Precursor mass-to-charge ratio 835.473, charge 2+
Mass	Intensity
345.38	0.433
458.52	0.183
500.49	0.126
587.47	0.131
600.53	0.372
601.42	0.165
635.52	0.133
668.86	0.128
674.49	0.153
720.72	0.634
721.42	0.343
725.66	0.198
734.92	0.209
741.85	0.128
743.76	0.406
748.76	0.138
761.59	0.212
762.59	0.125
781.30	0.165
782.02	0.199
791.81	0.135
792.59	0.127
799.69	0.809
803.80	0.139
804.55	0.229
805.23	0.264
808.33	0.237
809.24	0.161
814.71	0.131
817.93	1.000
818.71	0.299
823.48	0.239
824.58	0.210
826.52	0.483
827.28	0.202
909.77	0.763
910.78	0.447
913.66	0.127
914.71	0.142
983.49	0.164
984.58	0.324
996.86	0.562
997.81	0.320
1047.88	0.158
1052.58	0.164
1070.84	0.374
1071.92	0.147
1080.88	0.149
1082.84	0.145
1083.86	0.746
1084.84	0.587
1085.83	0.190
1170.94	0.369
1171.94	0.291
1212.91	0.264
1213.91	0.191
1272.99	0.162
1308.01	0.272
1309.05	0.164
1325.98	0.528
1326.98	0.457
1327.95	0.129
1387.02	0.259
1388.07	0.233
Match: ALVDTSSSPLVAALPTK (prob. 99%)
Calculated monoisotopic mass: 1668.9298 Da | Intensity explained: 54% | Backbone bonds with an ion: 9 of 16 | Protein match: Formamidase (SELMODRAFT_232980, D8S2D1) | Species: Selaginella moellendorffii | Observed mass: 1668.931 Da
Fragment annotation:
| m/z | ion |
|---|---|
| 345.38 | y3 |
| 458.52 | y4 |
| 600.53 | y6 |
| 909.77 | y9 |
| 996.86 | y10 |
| 1083.86 | y11 |
| 1170.94 | y12 |
| 1387.02 | y14 |
| 743.76 | y15++ |
| 500.49 | b5 |
| 587.47 | b6 |
| 674.49 | b7 |
| 761.59 | b8 |
| 1070.84 | b11 |
| 1212.91 | b13 |
| 1325.98 | b14 |
| 1308.01 | b14-H2O |
| 826.52 | precursor-H2O++ |
| 601.42 | y6 M+1 |
| 762.59 | b8 M+1 |
| 910.78 | y9 M+1 |
| 997.81 | y10 M+1 |
| 1071.92 | b11 M+1 |
| 1084.84 | y11 M+1 |
| 1171.94 | y12 M+1 |
| 1213.91 | b13 M+1 |
| 1309.05 | b14-H2O M+1 |
| 1326.98 | b14 M+1 |
| 1388.07 | y14 M+1 |

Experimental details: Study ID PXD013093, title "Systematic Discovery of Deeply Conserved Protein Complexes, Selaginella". Species of origin: Selaginella moellendorffii. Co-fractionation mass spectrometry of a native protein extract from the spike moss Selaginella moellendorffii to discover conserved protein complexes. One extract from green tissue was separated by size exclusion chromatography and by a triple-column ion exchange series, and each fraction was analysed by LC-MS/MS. Sample conditions: run type: fraction series; material: green tissue; extract: native protein extract, size exclusion chromatography; fraction: SEC fraction 23. Enzymatic digestion was performed using trypsin. Source instrument: Orbitrap Fusion Lumos. Low-resolution MS/MS; allow 0.5 m/z on fragment masses.